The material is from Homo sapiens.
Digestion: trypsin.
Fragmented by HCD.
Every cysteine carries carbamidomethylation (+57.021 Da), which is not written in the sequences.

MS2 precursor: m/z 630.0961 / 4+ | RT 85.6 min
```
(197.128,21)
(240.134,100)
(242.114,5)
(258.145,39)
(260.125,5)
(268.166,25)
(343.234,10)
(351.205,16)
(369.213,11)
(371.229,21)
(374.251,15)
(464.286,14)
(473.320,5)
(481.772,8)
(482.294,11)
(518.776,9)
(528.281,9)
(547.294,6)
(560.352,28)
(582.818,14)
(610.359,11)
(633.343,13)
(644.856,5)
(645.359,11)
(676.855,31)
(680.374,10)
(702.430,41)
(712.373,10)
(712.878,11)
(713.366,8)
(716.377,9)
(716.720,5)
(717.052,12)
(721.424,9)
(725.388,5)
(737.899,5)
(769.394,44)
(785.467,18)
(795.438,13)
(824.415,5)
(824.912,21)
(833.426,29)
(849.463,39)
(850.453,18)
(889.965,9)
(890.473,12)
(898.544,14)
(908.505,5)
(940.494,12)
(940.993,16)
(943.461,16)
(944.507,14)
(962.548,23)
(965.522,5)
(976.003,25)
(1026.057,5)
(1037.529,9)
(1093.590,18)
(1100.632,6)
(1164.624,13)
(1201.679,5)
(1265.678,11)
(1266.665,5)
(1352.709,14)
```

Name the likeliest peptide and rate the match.
GTVLPVATIQNASTAMLM[Oxidation]AASVARK
Chance of being right: 0.99
Runners-up: -

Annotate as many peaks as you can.
internal PV at 197.128, b3-H2O at 240.134, internal AST-H2O at 242.114, b3 at 258.145, internal AST at 260.125, internal PVA at 268.166, a4 at 343.234, internal PVAT at 369.213, b4 at 371.229, y3 at 374.251, y4 at 473.320, y9(2+) at 481.772, y10(2+) at 547.294, y5 at 560.352, y11(2+) at 582.818, internal PVATIQ at 610.359, y12(2+) at 633.343, y13-CH4SO(2+) at 644.856, y13(2+) at 676.855, y14-CH4SO(2+) at 680.374, y7 at 702.430, y14(2+) at 712.373, y14(2+)+i at 712.878, y21(3+) at 716.377, b8-H2O at 721.424, y15(2+) at 769.394, y8-CH4SO at 785.467, y16-H2O(2+) at 824.415, y16-NH3(2+) at 824.912, y16(2+) at 833.426, y8 at 849.463, y17(2+) at 889.965, y17(2+)+i at 890.473, y9-CH4SO at 898.544, y18(2+) at 940.494, y18(2+)+i at 940.993, y9 at 962.548, y19(2+) at 976.003, y10 at 1093.590, y11-CH4SO at 1100.632, y11 at 1164.624, y12-CH4SO at 1201.679, y12 at 1265.678, y13 at 1352.709

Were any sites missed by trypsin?
Missed after R24; count 1.

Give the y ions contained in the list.
y3, y4, y5, y7, y8, y9, y10, y11, y12, y13, y14, y15, y16, y17, y18, y19 and y21.